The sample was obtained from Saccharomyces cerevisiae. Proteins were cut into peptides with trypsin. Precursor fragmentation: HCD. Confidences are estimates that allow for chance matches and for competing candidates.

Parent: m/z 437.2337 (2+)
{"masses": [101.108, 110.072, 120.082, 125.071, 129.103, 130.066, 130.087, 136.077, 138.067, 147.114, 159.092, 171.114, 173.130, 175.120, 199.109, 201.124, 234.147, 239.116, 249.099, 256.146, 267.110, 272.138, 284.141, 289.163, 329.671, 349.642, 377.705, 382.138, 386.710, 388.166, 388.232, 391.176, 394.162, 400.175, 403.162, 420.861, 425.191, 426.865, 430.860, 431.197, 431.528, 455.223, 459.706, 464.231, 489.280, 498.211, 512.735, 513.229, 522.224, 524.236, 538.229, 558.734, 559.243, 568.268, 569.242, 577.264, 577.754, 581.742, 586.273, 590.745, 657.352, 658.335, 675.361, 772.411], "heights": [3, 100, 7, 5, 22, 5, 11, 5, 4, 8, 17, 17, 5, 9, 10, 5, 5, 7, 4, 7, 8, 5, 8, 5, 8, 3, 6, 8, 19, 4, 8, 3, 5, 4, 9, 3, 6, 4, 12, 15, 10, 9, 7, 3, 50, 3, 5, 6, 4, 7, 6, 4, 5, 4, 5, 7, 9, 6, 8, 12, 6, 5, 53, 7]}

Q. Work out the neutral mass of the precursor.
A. The calculation (m/z − 1.00728) × 2 returns 872.453 Da.

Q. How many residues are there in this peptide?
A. 7 residues in total.

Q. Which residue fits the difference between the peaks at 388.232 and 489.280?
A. Spacing 101.048 -> threonine (T), residue mass 101.048.

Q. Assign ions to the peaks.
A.
175.12 → y1 +R
289.16 → y2 +N
388.23 → y3 +V
489.28 → y4 +T
675.36 → y5 +W
772.41 → y6 +P
386.71 → y6 2+
199.11 → b2 +TP
272.14 → y2-NH3
657.35 → y5-H2O
658.34 → y5-NH3
329.67 → y5-NH3 2+
377.71 → y6-H2O 2+
171.11 → a2
159.09 → immonium W

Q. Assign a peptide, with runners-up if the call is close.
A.
- TPWTVNR [confident]

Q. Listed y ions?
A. y1, y2, y3, y4, y5 and y6.

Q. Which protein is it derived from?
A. DNA-directed RNA polymerase, mitochondrial (RPO41, P13433), residues 732 to 738.